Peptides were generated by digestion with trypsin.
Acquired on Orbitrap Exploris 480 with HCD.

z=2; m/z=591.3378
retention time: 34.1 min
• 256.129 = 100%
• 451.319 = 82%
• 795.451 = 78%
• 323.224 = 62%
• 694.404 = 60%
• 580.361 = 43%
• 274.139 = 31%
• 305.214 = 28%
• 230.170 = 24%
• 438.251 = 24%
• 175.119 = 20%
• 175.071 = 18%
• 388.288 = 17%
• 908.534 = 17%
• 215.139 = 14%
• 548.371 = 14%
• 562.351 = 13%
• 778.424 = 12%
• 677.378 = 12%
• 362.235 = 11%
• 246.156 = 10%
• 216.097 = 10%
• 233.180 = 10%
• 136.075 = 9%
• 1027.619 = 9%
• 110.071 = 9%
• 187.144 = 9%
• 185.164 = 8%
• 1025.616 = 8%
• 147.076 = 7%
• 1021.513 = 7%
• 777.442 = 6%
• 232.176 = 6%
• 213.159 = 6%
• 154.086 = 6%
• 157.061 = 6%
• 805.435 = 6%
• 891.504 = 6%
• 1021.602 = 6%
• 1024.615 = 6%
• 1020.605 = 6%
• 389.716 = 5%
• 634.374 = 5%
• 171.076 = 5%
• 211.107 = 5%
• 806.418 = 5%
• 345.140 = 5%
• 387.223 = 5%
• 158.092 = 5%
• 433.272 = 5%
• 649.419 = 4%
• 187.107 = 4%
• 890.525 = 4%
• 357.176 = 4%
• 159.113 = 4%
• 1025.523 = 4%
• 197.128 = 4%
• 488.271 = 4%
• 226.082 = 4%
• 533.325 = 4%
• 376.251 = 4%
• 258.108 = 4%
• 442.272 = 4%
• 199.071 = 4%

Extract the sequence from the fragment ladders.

Precursor m/z = 591.3378, charge = 2+, neutral mass = 1180.661 Da.

y ions: C-terminus first, starting mass water plus a proton (19.018):
y1 451.319: +432.301 = K(+304.21)
y2 580.361: +129.042 = E
y3 694.404: +114.043 = N
y4 795.451: +101.047 = T
y5 908.534: +113.083 = L/I
MH+ minus the last y ion: 273.13 = a gap that fits C(+57.02) + L/I (order open)

b series from the N-terminal end, starting value H+ (1.007):
b2 175.071: +174.064 = perhaps S + S
b3 274.139: +99.068 = V
b4 387.223: +113.084 = L/I
b5 488.271: +101.048 = T
End of the b ladder to MH+ - H2O: 675.39 = a gap, not read here

Result: (174.064 Da)VLTNEK(tmtpro), incomplete where a mass is shown. Any L could be I.

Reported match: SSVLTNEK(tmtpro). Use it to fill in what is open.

SS weighs 174.064, for the gap of 174.064.
The peptide's calculated mass is 1180.662 Da.

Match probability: 0.99
Labelled peaks:
- 147.08: a(2)
- 157.06: b(2)-H2O
- 159.11: internal-SV-CO
- 175.07: b(2)
- 185.16: internal-VL-CO
- 187.11: internal-SV
- 187.14: internal-LT-CO
- 197.13: internal-LT-H2O
- 213.16: internal-VL
- 215.14: internal-LT
- 216.10: internal-TN
- 256.13: b(3)-H2O
- 274.14: b(3)
- 305.21: whole tag
- 345.14: internal-TNE
- 387.22: b(4)
- 389.72: y(4)-NH3^2+
- 451.32: y(1)
- 488.27: b(5)
- 562.35: y(2)-H2O
- 580.36: y(2)
- 677.38: y(3)-NH3
- 694.40: y(3)
- 777.44: y(4)-H2O
- 778.42: y(4)-NH3
- 795.45: y(4)
- 890.53: y(5)-H2O
- 891.50: y(5)-NH3
- 908.53: y(5)